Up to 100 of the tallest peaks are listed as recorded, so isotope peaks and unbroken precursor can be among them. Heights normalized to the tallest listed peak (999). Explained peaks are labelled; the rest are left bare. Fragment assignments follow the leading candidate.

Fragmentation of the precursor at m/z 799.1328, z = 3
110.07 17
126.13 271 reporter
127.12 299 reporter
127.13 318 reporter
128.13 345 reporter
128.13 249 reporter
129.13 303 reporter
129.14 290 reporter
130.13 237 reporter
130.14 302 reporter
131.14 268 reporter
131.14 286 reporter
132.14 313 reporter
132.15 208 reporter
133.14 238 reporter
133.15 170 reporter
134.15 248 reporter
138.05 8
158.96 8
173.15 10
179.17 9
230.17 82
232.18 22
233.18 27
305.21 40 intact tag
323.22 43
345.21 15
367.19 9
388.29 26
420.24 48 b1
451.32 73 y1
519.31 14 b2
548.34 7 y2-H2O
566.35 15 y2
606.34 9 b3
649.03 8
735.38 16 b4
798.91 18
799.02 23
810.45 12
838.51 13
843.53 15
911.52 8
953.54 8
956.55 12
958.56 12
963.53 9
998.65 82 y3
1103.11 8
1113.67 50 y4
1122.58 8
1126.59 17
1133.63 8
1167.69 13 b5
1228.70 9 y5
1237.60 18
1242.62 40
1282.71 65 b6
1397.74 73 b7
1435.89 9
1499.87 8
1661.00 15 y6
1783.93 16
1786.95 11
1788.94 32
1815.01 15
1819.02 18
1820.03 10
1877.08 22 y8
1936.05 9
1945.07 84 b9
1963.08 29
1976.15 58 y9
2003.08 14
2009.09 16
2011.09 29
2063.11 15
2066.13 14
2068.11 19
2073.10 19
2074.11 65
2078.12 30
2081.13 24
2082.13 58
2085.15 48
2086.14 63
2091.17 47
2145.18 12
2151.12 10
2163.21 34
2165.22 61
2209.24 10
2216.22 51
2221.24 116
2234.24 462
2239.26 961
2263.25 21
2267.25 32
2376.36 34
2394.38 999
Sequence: (tmtpro)-DVSEK(tmtpro)DDK(tmtpro)DK(tmtpro)
Certainty: very likely, 90%
Could also be: n/a
Modifications: a TMTpro tag on the N-terminus, a TMTpro tag on K5, a TMTpro tag on K8 and a TMTpro tag on K10
Molecular formula: C79[13C]28H179N17[15N]8O34
Calculated monoisotopic mass: 2394.3748 Da
Mass error: +0.7 ppm
Share of listed intensity explained: 56%
Bond coverage: 9 of 9
Organism: Rattus norvegicus

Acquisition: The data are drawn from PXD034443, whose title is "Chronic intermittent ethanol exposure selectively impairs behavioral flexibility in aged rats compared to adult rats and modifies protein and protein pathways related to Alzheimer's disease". Taxon: Rattus norvegicus. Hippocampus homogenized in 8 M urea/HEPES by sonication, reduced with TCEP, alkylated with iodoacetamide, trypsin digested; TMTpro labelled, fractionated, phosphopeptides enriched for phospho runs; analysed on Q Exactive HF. Experimental condition: material: hippocampus; time: young adult (8 weeks old at start); tmt mix: ethanol gavage and water gavage rats; fraction: 24. Peptides were produced with trypsin as the protease. Data were collected on Q Exactive HF.